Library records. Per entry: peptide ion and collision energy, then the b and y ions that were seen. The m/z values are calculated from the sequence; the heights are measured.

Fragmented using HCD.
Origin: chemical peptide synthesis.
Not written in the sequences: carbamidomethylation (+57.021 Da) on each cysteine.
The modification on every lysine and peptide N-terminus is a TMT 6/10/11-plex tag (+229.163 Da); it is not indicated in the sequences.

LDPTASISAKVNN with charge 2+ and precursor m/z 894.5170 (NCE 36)
343.254 17 b1
458.281 100 b2
555.334 2 b3
656.382 3 b4
703.430 6 y4
721.935 21 b10^2+
727.419 5 b5
771.469 10 b11^2+
774.467 4 y5
814.451 7 b6
828.490 10 b12^2+
861.499 8 y6
927.535 3 b7
974.583 2 y7
1014.567 3 b8
1061.615 3 y8
1132.652 2 y9
1330.753 12 y11
1445.780 2 y12

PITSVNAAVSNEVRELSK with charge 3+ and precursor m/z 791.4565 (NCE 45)
327.223 8 b1
376.276 100 y1
440.307 35 b2
463.308 40 y2
480.806 20 y6^2+
541.355 27 b3
576.392 29 y3
602.348 4 y8^2+
628.387 43 b4
645.864 3 y9^2+
705.434 26 y4
727.455 33 b5
766.436 5 y12^2+
823.457 8 y13^2+
834.468 4 b14^2+
841.498 44 b6
861.536 5 y5
912.535 26 b7
916.507 6 y15^2+
960.604 13 y6
967.031 5 y16^2+
983.572 26 b8
1082.641 8 b9
1169.673 5 b10
1203.689 6 y8
1290.721 16 y9
1389.790 9 y10
1460.827 9 y11
1531.864 8 y12
1645.907 10 y13
1832.007 5 y15

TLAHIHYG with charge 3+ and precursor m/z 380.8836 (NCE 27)
239.103 67 y2
313.656 40 y5^2+
326.703 82 b4^2+
331.218 41 b1
349.174 6 y6^2+
376.162 37 y3
383.245 22 b5^2+
405.716 1 y7^2+
444.302 77 b2
451.774 84 b6^2+
489.246 20 y4
515.339 100 b3
626.305 15 y5
652.398 79 b4
697.342 4 y6
765.482 86 b5

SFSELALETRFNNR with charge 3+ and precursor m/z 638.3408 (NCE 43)
175.119 55 y1
289.162 7 y2
317.202 22 b1
353.691 3 y5^2+
403.205 10 y3
404.215 42 y6^2+
464.271 20 b2
468.736 3 y7^2+
550.273 27 y4
551.303 28 b3
560.797 3 y9^2+
617.339 11 y10^2+
680.345 100 b4
681.860 4 y11^2+
682.375 7 b10^2+
725.376 4 y12^2+
793.429 38 b5
798.910 7 y13^2+
807.422 3 y6
864.466 28 b6
869.952 6 b13^2+
977.551 4 b7
1106.593 2 b8

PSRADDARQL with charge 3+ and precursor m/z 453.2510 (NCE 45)
132.102 13 y1
260.160 4 y2
285.682 15 b3^2+
321.200 2 b4^2+
378.714 44 b5^2+
414.255 21 b2
416.262 3 y3
436.227 100 b6^2+
471.746 14 b7^2+
487.299 48 y4
516.265 2 y9^2+
549.796 2 b8^2+
602.326 16 y5
788.390 7 y7
871.447 3 b6
942.484 3 b7

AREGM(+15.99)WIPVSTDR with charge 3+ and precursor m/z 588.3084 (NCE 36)
175.119 55 y1
229.158 2 b2^2+
290.146 2 y2
293.679 2 b3^2+
301.207 5 b1
322.190 3 b4^2+
337.677 14 y6^2+
395.708 6 b5^2+
478.226 16 y4
488.747 12 b6^2+
545.289 16 b7^2+
577.294 11 y5
593.816 3 b8^2+
643.350 5 b9^2+
674.347 100 y6
686.866 2 b10^2+
787.431 9 y7
790.408 2 b5
794.903 8 b12^2+
973.510 5 y8
976.487 3 b6
1089.571 3 b7

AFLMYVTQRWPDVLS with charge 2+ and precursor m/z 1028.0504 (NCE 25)
301.207 19 b1
448.276 17 b2
530.282 21 y5
561.360 26 b3
670.373 9 b9^2+
692.400 17 b4
716.361 13 y6
763.413 21 b10^2+
855.464 13 b5
869.453 100 b12^2+
872.462 9 y7
918.987 57 b13^2+
954.532 17 b6
975.529 100 b14^2+
1000.521 9 y8
1055.580 8 b7
1101.569 15 y9
1183.638 6 b8
1200.637 11 y10
1339.739 6 b9
1363.700 8 y11
1494.741 6 y12
1525.819 6 b10

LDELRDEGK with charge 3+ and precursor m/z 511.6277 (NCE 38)
343.254 10 b1
376.276 19 y1
417.238 4 y5^2+
428.758 12 b5^2+
433.297 44 y2
458.281 64 b2
473.780 100 y6^2+
486.272 20 b6^2+
538.301 53 y7^2+
550.793 11 b7^2+
562.340 23 y3
587.324 75 b3
595.814 11 y8^2+
677.367 34 y4
700.408 11 b4

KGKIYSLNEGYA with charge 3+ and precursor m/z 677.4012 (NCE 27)
253.118 48 y2
294.218 5 b1^2+
310.140 7 y3
439.182 5 y4
501.357 5 b3^2+
553.225 2 y5
557.899 11 b4^2+
682.947 25 b6^2+
739.489 25 b7^2+
796.511 41 b8^2+
861.032 34 b9^2+
889.543 100 b10^2+
971.074 2 b11^2+

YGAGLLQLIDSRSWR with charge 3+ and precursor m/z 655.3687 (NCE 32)
175.119 19 y1
346.185 100 y5^2+
361.198 2 y2
393.234 7 b1
403.699 3 y6^2+
448.230 5 y3
460.241 3 y7^2+
516.783 4 y8^2+
521.292 2 b3
578.314 11 b4
580.812 3 y9^2+
691.398 39 b5
722.407 3 y12^2+
757.926 4 y13^2+
758.938 7 b12^2+
786.436 11 y14^2+
802.454 4 b13^2+
804.482 14 b6
806.390 4 y6
895.494 9 b14^2+
919.474 4 y7
932.540 13 b7
1045.624 5 b8
1273.735 13 b10

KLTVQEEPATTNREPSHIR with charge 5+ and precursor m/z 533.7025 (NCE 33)
175.119 18 y1
288.203 2 y2
350.760 2 b2^2+
401.284 32 b3^2+
450.818 59 b4^2+
460.244 23 y12^3+
504.770 5 y8^2+
512.294 7 y4
514.847 70 b5^2+
555.294 14 y9^2+
579.368 77 b6^2+
605.818 34 y10^2+
609.347 9 y5
641.337 36 y11^2+
643.890 41 b7^2+
689.863 100 y12^2+
754.384 2 y13^2+
818.906 5 y14^2+

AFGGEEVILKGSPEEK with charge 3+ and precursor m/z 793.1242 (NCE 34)
301.207 98 b1
366.210 4 y4^2+
376.276 71 y1
448.276 45 b2
505.318 48 y2
562.319 13 b4
616.866 45 y7^2+
634.361 7 y3
673.408 35 y8^2+
691.361 30 b5
729.950 26 y9^2+
731.414 100 y4
751.953 73 b10^2+
779.484 19 y10^2+
780.464 37 b11^2+
818.446 23 y5
820.404 55 b6
823.980 47 b12^2+
844.006 13 y11^2+
875.467 81 y6
908.527 2 y12^2+
919.472 39 b7
937.038 13 y13^2+
965.549 13 y14^2+
1001.549 7 b15^2+
1032.556 29 b8
1039.083 14 y15^2+
1145.640 12 b9
1232.725 11 y7
1345.809 9 y8